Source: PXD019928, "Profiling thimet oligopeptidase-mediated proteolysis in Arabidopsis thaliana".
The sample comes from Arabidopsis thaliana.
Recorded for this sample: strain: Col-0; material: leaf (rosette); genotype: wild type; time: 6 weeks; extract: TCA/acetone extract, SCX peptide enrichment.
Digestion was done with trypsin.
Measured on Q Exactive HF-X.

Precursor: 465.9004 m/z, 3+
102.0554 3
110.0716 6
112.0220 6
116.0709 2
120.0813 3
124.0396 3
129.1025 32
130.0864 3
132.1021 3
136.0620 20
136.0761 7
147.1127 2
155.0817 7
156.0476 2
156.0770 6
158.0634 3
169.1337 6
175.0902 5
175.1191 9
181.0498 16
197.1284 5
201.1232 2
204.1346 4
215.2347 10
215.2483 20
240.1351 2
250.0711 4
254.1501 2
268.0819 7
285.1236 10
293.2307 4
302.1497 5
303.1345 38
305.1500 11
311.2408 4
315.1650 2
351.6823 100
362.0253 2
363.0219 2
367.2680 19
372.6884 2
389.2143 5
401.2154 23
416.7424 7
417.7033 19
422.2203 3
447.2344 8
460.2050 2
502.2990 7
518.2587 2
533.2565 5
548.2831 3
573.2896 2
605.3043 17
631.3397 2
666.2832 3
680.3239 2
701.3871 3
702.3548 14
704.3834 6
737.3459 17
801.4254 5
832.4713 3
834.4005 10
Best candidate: VHQEGDVEIVDR
Assignment confidence: 70%
Other contenders: something else [30%]
Measured neutral mass: 1394.679 Da
Fragment ions: 175.12 (y1), 502.30 (y4), 110.07 (Imm-H), 389.21 (y3), 666.28 (b6), 102.06 (Imm-E), 631.34 (y5)